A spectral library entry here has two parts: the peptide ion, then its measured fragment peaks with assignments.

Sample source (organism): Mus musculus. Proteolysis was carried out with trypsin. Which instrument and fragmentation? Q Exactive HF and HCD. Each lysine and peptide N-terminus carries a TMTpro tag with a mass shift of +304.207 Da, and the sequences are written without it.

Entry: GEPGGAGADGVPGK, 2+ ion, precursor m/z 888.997
102.51 / 1%, 106.53 / 2%
136.14 / 1%, 149.58 / 1%
156.42 / 2%, 179.17 / 2%
179.52 / 2%, 194.57 / 2%
230.17 / 7%, 232.18 / 2%
233.18 / 15%, 242.61 / 2%
256.40 / 2%, 262.10 / 2%
283.14 / 2% "internal PGGA", 290.19 / 2%
302.83 / 8%, 305.22 / 9% "whole tag"
319.34 / 2%, 355.69 / 6%
355.70 / 2%, 355.70 / 1%
356.29 / 1%, 362.24 / 8% "b1+"
376.25 / 2%, 388.29 / 3%
411.20 / 2% "internal PGGAGA", 416.86 / 2%
420.24 / 2%, 444.26 / 8%
445.26 / 3%, 447.27 / 2%
451.32 / 17% "y1+", 463.29 / 10% "a2+"
491.28 / 39% "b2+", 526.23 / 4%
561.96 / 2%, 562.35 / 2%
590.35 / 3%, 599.73 / 2%
604.40 / 7%, 605.40 / 100% "y3+"
645.36 / 3% "b4+", 648.38 / 2%
654.32 / 10%, 682.32 / 4%
682.57 / 2%, 685.19 / 2%
702.38 / 7% "b5+", 704.47 / 2% "y4+"
707.78 / 2%, 707.82 / 2%
714.20 / 2%, 752.45 / 2%
761.49 / 8% "y5+", 773.42 / 10% "b6+"
821.44 / 2%, 830.44 / 11% "b7+"
873.48 / 2%, 876.52 / 3% "y6+"
879.48 / 6%, 971.51 / 2%
1004.58 / 2% "y8+", 1016.50 / 21% "b9+"
1073.52 / 22% "b10+", 1112.78 / 2%
1125.57 / 2%, 1144.60 / 13% "a11+"
1172.59 / 22% "b11+", 1220.61 / 2%
1286.71 / 7% "y12+", 1288.64 / 2%
1369.68 / 2%, 1422.77 / 7%
1554.80 / 3%, 1615.84 / 13%
1632.51 / 2%, 1732.93 / 2%
Posterior probability: 99%